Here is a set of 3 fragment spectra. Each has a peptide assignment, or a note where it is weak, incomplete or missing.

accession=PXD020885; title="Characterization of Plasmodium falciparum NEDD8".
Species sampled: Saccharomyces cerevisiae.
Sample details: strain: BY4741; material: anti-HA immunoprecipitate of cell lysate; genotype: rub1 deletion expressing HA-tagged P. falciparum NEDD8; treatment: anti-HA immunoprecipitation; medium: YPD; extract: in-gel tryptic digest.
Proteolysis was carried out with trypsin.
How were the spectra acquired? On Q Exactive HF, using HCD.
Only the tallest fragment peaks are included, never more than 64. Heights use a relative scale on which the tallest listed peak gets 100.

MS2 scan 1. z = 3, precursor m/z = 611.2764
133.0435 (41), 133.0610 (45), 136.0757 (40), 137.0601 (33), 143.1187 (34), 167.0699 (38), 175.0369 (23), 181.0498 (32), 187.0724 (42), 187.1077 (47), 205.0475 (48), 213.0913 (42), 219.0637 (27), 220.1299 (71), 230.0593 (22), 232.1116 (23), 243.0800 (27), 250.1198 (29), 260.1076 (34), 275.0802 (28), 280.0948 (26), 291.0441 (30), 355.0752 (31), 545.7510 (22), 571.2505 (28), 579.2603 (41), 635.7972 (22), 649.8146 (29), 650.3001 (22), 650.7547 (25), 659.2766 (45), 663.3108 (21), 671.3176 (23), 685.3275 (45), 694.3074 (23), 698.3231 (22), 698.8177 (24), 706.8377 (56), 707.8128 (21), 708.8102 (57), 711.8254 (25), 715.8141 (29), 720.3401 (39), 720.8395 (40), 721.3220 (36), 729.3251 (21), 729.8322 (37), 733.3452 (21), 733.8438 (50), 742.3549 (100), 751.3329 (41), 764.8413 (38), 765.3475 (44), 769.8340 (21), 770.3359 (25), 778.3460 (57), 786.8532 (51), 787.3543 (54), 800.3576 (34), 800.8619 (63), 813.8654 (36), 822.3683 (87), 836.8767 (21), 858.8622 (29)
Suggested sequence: none found
Neutral mass: 1830.807 Da

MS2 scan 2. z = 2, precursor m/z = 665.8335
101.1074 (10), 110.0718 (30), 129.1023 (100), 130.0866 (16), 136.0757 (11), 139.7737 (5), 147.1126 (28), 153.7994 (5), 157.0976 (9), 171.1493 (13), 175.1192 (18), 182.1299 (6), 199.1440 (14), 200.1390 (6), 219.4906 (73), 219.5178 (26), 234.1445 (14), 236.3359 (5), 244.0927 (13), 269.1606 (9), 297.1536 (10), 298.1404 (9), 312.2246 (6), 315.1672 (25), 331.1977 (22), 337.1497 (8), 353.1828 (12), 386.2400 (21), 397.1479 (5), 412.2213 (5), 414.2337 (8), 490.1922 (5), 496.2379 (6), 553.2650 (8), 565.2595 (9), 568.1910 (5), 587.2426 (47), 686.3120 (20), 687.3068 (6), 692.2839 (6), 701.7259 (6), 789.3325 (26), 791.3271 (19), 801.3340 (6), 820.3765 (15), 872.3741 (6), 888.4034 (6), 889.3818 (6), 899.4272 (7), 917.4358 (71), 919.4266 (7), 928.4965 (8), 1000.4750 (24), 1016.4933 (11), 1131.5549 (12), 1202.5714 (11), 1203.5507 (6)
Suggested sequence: KADVPPPSADPSK, carrying a sodium ion in place of a proton (+21.982 Da) at an undetermined site (90%)
Protein's organism: Saccharomyces cerevisiae; Neutral mass: 1329.652 Da
Peaks accounted for:
101.1074 10 a1
110.0718 30 none
129.1023 100 y1-H2O
130.0866 16 y1-NH3
136.0757 11 none
139.7737 5 none
147.1126 28 y1
153.7994 5 none
157.0976 9 none
171.1493 13 none
175.1192 18 none
182.1299 6 b2-H2O
199.1440 14 none
200.1390 6 b2
219.4906 73 none
219.5178 26 none
234.1445 14 y2
236.3359 5 none
244.0927 13 none
269.1606 9 none
297.1536 10 b3-H2O
298.1404 9 b3-NH3
312.2246 6 none
315.1672 25 b3
331.1977 22 y3
337.1497 8 none
353.1828 12 int. PPSA
386.2400 21 a4
397.1479 5 none
412.2213 5 none
414.2337 8 b4
490.1922 5 int. PPSAD[+21.9819]
496.2379 6 none
553.2650 8 none
565.2595 9 none
568.1910 5 none
587.2426 47 int. PPPSAD[+21.9819]
686.3120 20 none
687.3068 6 none
692.2839 6 none
701.7259 6 none
789.3325 26 none
791.3271 19 none
801.3340 6 none
820.3765 15 y8
872.3741 6 none
888.4034 6 none
889.3818 6 none
899.4272 7 y9-H2O
917.4358 71 y9
919.4266 7 none
928.4965 8 none
1000.4750 24 b10
1016.4933 11 y10
1131.5549 12 none
1202.5714 11 y12
1203.5507 6 none

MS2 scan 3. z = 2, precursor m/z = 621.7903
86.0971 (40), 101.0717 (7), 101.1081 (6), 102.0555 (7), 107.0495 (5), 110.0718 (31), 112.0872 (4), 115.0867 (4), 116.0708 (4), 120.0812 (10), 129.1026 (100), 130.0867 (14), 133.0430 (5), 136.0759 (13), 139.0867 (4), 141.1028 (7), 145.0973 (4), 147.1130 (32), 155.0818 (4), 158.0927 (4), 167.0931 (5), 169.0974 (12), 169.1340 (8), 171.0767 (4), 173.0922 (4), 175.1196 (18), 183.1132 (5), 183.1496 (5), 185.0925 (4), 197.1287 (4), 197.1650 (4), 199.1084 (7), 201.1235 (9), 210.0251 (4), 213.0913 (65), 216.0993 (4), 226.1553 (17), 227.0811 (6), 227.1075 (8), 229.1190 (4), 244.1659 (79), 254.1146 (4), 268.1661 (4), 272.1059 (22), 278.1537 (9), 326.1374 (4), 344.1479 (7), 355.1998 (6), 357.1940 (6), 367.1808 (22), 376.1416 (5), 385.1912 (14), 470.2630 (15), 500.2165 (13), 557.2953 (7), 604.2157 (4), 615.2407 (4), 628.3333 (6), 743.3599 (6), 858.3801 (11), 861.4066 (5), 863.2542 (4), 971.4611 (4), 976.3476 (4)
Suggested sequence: C[+39.9949]KLDDASPEPK (75%); alternatively other (25%)
Neutral mass: 1241.566 Da
Peaks accounted for:
86.0971 40 Imm-L/I
101.0717 7 none
101.1081 6 Imm-K
102.0555 7 Imm-E
107.0495 5 none
110.0718 31 none
112.0872 4 none
115.0867 4 none
116.0708 4 none
120.0812 10 none
129.1026 100 y1-H2O
130.0867 14 y1-NH3
133.0430 5 none
136.0759 13 none
139.0867 4 none
141.1028 7 none
145.0973 4 none
147.1130 32 y1
155.0818 4 none
158.0927 4 none
167.0931 5 none
169.0974 12 none
169.1340 8 none
171.0767 4 none
173.0922 4 none
175.1196 18 none
183.1132 5 none
183.1496 5 none
185.0925 4 none
197.1287 4 none
197.1650 4 none
199.1084 7 none
201.1235 9 none
210.0251 4 none
213.0913 65 none
216.0993 4 none
226.1553 17 y2-H2O
227.0811 6 none
227.1075 8 none
229.1190 4 none
244.1659 79 y2
254.1146 4 none
268.1661 4 none
272.1059 22 b2
278.1537 9 none
326.1374 4 none
344.1479 7 int. LDD
355.1998 6 y3-H2O
357.1940 6 a3
367.1808 22 b3-H2O
376.1416 5 none
385.1912 14 b3
470.2630 15 y4
500.2165 13 b4
557.2953 7 y5
604.2157 4 none
615.2407 4 b5
628.3333 6 y6
743.3599 6 y7
858.3801 11 y8
861.4066 5 none
863.2542 4 none
971.4611 4 y9
976.3476 4 none